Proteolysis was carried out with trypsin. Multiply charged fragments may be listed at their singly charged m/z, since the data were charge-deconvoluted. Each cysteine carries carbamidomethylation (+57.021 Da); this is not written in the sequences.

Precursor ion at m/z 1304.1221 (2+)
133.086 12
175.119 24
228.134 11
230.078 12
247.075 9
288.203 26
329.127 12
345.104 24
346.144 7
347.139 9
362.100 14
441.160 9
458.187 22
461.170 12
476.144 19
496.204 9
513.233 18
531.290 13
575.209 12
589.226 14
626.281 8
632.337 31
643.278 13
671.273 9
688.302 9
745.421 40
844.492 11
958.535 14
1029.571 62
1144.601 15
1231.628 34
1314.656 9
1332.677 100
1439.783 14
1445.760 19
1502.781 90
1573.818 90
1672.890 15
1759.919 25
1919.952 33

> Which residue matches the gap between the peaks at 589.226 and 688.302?
The gap equals 99.076 and corresponds to valine (V), which has a residue mass of 99.068.

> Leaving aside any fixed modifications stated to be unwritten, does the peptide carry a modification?
No, nothing to report.

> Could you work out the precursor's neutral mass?
First m/z − 1.00728, then × 2: 2606.230 Da.

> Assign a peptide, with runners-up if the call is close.
#1 LNDDMVCSVAGITSDANVLTNELR, firm

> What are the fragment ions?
{"175.119": "y(1)", "288.203": "y(2)", "531.290": "y(4)", "632.337": "y(5)", "745.421": "y(6)", "844.492": "y(7)", "958.535": "y(8)", "1029.571": "y(9)", "1144.601": "y(10)", "1231.628": "y(11)", "1332.677": "y(12)", "1445.760": "y(13)", "1502.781": "y(14)", "1573.818": "y(15)", "1672.890": "y(16)", "1759.919": "y(17)", "1919.952": "y(18)", "228.134": "b(2)", "458.187": "b(4)", "589.226": "b(5)", "688.302": "b(6)", "1314.656": "y(12)-H2O", "441.160": "b(4)-NH3", "671.273": "b(6)-NH3", "230.078": "int(ND)", "247.075": "int(DM)", "329.127": "int(VCS-H2O)", "345.104": "int(NDD)", "346.144": "int(DMV)", "347.139": "int(VCS)", "362.100": "int(DDM)", "461.170": "int(DDMV)", "476.144": "int(NDDM)"}